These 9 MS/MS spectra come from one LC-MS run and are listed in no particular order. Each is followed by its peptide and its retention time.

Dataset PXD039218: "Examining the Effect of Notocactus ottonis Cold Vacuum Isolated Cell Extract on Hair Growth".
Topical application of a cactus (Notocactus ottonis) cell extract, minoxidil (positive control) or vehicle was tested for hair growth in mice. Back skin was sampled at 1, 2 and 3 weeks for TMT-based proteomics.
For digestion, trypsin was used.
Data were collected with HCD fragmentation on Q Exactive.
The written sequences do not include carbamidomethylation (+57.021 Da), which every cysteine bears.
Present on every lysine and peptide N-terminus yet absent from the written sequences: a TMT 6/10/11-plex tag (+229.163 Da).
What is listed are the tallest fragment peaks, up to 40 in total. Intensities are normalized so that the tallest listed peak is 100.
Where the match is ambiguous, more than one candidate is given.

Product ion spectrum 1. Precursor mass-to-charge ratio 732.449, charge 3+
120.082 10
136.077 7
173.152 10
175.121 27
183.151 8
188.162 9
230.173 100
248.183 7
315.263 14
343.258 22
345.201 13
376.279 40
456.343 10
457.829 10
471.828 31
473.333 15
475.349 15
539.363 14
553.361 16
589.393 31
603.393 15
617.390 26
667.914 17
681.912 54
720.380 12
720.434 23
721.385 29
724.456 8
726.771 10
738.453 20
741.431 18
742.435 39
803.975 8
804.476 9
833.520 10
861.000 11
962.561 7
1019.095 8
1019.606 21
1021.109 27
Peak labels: cleaved tag 230.173, b7²⁺ 681.912, y1 376.279, b4²⁺ 471.828, y3 589.393, b6²⁺ 617.390, y4 720.434, b1 343.258, b8²⁺ 738.453, b5²⁺ 553.361, y2 475.349, a1 315.263, b10²⁺ 861.000, y5 833.520, prec-NH3³⁺ 726.771, b2 456.343, b9²⁺ M+1 804.476, b9²⁺ 803.975, y6 962.561, Y immonium 136.077
What it could be:
* LLKEYQELMNVK - 99%
Eluted at 81.9 min

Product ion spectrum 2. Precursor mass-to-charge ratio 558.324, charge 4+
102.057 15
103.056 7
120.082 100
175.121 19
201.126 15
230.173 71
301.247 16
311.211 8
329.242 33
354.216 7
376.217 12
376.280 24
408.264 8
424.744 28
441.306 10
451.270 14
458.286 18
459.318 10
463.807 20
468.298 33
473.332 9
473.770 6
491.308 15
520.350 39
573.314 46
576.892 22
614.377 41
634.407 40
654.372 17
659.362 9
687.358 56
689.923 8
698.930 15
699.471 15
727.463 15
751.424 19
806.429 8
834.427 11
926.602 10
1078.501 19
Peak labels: F immonium 120.082, cleaved tag 230.173, b4 687.358, b3 573.314, y9²⁺ 634.407, y7²⁺ 520.350, b1 329.242, y4 468.298, y8²⁺ 576.892, y6²⁺ 463.807, y1 175.121, b7 1078.501, b2 458.286, a1 301.247, y10²⁺ 698.930, E immonium 102.057, y4-NH3 451.270, b5 834.427, internal-TK 459.318, y6 926.602, internal-TK-H2O 441.306, a4 659.362, y10-H2O²⁺ 689.923, a5 806.429, y3-NH3 354.216
What it could be:
* VEDNFEDIITKPPVR - 99%
Eluted at 70.4 min

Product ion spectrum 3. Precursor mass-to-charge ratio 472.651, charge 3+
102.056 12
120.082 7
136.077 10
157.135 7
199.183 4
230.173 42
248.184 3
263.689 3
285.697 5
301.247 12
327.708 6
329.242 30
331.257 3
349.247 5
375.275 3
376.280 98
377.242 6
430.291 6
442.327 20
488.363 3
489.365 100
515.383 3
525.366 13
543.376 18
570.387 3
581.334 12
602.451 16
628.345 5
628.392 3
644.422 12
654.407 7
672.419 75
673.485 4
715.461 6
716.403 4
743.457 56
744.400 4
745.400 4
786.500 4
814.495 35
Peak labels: y2 489.365, y1 376.280, b4 672.419, b5 743.457, cleaved tag 230.173, b6 814.495, b1 329.242, b2 442.327, b3 543.376, y3 602.451, b3-H2O 525.366, a4 644.422, E immonium 102.056, a1 301.247, b4-H2O 654.407, a5 715.461, y4 673.485, a6 786.500, a3 515.383
What it could be:
* VITEAAILK - 99%
Eluted at 67.7 min

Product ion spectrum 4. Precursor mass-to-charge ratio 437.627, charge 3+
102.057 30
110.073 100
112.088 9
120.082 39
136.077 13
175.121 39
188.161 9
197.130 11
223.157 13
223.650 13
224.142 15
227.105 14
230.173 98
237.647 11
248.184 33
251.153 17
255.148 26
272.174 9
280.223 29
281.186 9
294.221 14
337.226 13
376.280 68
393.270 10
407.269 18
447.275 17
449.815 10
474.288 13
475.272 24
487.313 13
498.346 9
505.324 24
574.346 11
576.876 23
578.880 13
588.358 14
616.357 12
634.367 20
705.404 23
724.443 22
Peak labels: cleaved tag 230.173, y1 175.121, E immonium 102.057, y2-NH3 255.148, y6 724.443, b3²⁺ 407.269, b1²⁺ 294.221, y4 498.346, R-NH3 immonium 112.088, y2 272.174
What it could be:
* KPEIIPR - 95%
Eluted at 31.8 min

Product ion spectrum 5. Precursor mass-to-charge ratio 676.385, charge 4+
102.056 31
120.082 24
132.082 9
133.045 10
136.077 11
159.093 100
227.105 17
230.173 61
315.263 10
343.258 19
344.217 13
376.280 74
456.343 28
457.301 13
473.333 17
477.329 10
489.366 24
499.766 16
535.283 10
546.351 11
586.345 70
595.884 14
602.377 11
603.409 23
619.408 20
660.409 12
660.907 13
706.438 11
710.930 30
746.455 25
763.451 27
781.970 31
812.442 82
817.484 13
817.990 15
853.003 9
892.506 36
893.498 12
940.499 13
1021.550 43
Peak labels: W immonium 159.093, b5 812.442, y1 376.280, b3 586.345, cleaved tag 230.173, E immonium 102.056, y10²⁺ 781.970, y8²⁺ 710.930, y9²⁺ 746.455, internal-EP 227.105, y11²⁺ M+1 817.990, y6²⁺ 595.884, y7²⁺ M+1 660.907, b1 344.217, y11²⁺ 817.484, b2 457.301, y7²⁺ 660.409, y5²⁺ 546.351, y2 477.329, y12²⁺ 853.003
What it could be:
* NLEPEWAAAATEVKEQTK - 99%
Eluted at 74.9 min

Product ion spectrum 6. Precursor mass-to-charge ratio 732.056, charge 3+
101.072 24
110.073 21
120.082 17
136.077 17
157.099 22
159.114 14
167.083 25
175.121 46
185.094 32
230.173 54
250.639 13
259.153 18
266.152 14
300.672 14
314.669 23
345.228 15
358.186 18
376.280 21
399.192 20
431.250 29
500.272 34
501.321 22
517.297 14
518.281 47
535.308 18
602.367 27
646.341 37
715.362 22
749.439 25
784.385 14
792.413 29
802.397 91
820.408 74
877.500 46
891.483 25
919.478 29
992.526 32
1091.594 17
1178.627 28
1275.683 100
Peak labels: y12 1275.683, b7-H2O 802.397, b7 820.408, cleaved tag 230.173, b4 518.281, y8 877.500, y1 175.121, b5 646.341, b4-H2O 500.272, y9 992.526, internal-PS 185.094, b3 431.250, b8 919.478, a7 792.413, y11 1178.627, y6 602.367, a8 891.483, y7 749.439, internal-PS-H2O 167.083, Q immonium 101.072, internal-GV 157.099, b6-H2O 715.362, y5 501.321, internal-PSVD 399.192, y10 1091.594, F immonium 120.082, y3 345.228
What it could be:
* GSGSQSSVPSVDQFTGVGIR - 99%
Eluted at 64.4 min

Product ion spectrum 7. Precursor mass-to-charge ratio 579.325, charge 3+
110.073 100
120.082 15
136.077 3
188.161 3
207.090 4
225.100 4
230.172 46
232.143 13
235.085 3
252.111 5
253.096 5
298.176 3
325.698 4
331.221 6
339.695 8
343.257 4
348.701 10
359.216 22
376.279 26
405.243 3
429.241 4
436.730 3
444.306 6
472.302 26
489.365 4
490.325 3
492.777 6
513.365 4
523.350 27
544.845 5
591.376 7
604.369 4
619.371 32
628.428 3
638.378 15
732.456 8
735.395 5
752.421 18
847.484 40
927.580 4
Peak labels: H immonium 110.073, cleaved tag 230.172, b5 847.484, b3 619.371, y2 523.350, b2 472.302, y1 376.279, b1 359.216, y4 752.421, y3 638.378, F immonium 120.082, b4 732.456, a3 591.376, a2 444.306, a1 331.221, b6²⁺ 492.777, y4-NH3 735.395, internal-DH 253.096, internal-HN 252.111, internal-DH-CO 225.100, y5-NH3²⁺ 436.730
What it could be:
* ELFLDHNDFK - 99%
Eluted at 60.4 min

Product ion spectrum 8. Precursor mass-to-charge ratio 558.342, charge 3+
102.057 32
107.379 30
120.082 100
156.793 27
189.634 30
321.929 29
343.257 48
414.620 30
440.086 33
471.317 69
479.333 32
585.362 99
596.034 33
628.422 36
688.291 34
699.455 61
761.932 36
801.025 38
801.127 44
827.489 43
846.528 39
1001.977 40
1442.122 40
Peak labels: F immonium 120.082, b3 585.362, b2 471.317, y6 699.455, b1 343.257, b5 827.489, y7 846.528, y5 628.422, E immonium 102.057
What it could be:
* LQNLEFALNLLR - 99%
Eluted at 116.5 min

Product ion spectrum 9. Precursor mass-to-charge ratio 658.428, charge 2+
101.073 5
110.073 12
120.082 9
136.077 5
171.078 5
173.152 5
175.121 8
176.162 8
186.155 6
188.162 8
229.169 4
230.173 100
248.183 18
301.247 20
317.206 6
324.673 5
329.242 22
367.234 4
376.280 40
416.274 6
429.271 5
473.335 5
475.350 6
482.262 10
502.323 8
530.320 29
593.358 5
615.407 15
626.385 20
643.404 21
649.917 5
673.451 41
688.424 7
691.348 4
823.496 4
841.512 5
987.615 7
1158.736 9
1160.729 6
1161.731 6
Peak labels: cleaved tag 230.173, y4 673.451, y1 376.280, b3 530.320, b1 329.242, b4 643.404, a1 301.247, a4 615.407, a3 502.323, y7 987.615, b2 416.274, y2 475.350, b6 841.512, prec-NH3²⁺ 649.917, b6-H2O 823.496
What it could be:
* VSNLPTVK - 99%
Eluted at 46.2 min